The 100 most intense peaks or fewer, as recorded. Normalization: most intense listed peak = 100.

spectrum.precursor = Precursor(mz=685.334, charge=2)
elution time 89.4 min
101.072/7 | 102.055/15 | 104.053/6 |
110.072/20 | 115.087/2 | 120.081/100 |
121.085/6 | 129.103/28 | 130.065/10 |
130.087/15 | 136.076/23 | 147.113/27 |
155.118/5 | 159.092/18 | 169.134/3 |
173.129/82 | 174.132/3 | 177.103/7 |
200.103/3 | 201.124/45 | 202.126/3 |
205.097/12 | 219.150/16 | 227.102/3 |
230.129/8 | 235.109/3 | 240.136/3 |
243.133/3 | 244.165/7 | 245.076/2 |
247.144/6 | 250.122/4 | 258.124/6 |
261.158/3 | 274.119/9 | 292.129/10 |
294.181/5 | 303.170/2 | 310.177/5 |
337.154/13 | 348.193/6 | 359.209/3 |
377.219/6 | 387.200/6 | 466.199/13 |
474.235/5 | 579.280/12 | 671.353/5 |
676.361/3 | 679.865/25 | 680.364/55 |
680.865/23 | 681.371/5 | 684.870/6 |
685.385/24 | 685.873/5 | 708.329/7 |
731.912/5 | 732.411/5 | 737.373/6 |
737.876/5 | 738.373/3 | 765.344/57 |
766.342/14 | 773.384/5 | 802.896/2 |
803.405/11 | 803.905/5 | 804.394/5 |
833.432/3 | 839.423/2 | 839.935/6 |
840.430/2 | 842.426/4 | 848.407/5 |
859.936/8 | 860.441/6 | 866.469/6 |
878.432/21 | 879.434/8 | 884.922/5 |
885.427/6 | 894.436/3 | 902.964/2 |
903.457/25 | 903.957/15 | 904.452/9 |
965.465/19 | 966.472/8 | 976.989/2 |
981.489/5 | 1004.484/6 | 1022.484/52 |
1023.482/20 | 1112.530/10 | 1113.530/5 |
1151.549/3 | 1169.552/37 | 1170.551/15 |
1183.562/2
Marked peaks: 147.113 (y1) | 250.122 (y2) | 337.154 (y3) | 466.199 (y4) | 579.280 (y5) | 708.329 (y6) | 765.344 (y7) | 878.432 (y8) | 965.465 (y9) | 1022.484 (y10) | 1169.552 (y11) | 201.124 (b2) | 348.193 (b3) | 129.103 (y1-H2O) | 130.087 (y1-NH3) | 1004.484 (y10-H2O) | 1151.549 (y11-H2O) | 387.200 (b4-H2O) | 474.235 (b5-H2O) | 773.384 (b8-H2O) | 173.129 (a2) | 177.103 (int. FG-CO) | 205.097 (int. FG) | 243.133 (int. EI) | 261.158 (int. LF) | 274.119 (int. FGS-H2O) | 292.129 (int. FGS) | 102.055 (immonium E) | 120.081 (immonium F) | 121.085 (immonium F M+1) | 174.132 (a2 M+1) | 202.126 (b2 M+1) | 766.342 (y7 M+1) | 879.434 (y8 M+1) | 966.472 (y9 M+1) | 1023.482 (y10 M+1) | 1170.551 (y11 M+1)
Match: SLFGSIGEIESCK
Confidence in the match: strong, 90%
Theoretical neutral mass: 1368.6595 Da
Residues whose order the peaks leave open: S1-L2

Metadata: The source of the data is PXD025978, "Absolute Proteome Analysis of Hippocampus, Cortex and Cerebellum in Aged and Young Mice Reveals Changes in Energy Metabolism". The biological material was derived from Mus musculus. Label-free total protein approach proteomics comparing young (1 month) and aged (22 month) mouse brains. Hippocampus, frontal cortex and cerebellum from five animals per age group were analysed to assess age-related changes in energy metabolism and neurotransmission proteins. Experimental condition: strain: C57BL/10J; extract: SDS lysate, MED FASP LysC and trypsin digest. The peptides result from digestion with trypsin. Data were collected with HCD fragmentation on Q Exactive HF.